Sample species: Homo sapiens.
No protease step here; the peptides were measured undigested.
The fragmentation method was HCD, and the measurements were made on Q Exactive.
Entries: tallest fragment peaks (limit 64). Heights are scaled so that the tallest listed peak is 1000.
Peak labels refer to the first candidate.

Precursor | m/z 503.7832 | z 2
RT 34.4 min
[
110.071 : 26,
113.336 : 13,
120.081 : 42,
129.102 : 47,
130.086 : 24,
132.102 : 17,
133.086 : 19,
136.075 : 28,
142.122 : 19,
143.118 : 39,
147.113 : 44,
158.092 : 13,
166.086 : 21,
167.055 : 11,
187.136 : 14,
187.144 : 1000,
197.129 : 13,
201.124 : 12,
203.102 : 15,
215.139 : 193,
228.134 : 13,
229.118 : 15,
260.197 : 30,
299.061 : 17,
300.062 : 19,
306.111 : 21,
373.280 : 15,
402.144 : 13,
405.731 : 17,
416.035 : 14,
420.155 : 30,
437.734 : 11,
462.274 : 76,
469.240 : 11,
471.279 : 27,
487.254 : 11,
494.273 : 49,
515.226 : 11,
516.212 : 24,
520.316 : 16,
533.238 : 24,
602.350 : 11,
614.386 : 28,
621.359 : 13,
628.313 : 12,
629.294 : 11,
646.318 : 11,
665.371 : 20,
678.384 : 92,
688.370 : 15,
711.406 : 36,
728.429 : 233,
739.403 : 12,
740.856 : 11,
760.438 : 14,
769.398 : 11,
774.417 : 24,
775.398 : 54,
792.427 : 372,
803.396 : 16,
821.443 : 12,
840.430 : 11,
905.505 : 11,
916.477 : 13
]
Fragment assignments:
y1 +K: 147.113
y2 +L: 260.197
y3 +I: 373.280
y4 +M[Oxidation]: 520.316
y5 +T: 621.359
y6 +G: 678.384
y7 +N: 792.427
y8 +L: 905.505
b2 +TL: 215.139
b5 +NGT: 487.254
y1-H2O: 129.102
y1-NH3: 130.086
y6-CH4SO: 614.386
y7-CH4SO: 728.429
y7-H2O: 774.417
y7-NH3: 775.398
b2-H2O: 197.129
b5-H2O: 469.240
a2: 187.144
int(LN): 228.134
int(GTM[Oxidation]): 306.111
int(NGTM[Oxidation]): 420.155
Hits:
  TLNGTM[Oxidation]ILK (0.99)
Molecular formula: C43H79N11O14S | Mass error: -1.0 ppm | Bond coverage: 8 of 8 | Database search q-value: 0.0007 | From protein: Cytohesin-interacting protein (CYTIP, O60759) | Protein's organism: Homo sapiens | Order not shown by the fragments: none